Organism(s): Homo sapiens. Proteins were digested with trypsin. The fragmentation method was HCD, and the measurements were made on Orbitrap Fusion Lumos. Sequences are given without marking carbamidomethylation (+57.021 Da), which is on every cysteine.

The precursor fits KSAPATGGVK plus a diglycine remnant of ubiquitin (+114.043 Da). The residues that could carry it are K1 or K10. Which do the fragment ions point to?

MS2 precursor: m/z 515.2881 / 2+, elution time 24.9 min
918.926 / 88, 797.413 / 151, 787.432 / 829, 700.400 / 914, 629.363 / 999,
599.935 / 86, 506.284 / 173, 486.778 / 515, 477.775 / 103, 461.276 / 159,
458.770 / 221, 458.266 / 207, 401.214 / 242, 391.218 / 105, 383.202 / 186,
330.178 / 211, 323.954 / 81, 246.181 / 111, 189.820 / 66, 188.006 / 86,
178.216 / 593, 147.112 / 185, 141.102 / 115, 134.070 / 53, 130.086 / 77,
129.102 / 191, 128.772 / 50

The modified site is K1, giving K[GG]SAPATGGVK. Checked against y7 at 629.363, y8 at 700.400 and y9 at 787.432: K1 fits, no fit for K10.

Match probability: 99%
Peak assignments:
129.102,y1-H2O
130.086,y1-NH3
147.112,y1
246.181,y2
330.178,b2
383.202,b3-H2O
401.214,b3
461.276,y5
506.284,precursor-H2O++
629.363,y7
700.400,y8
787.432,y9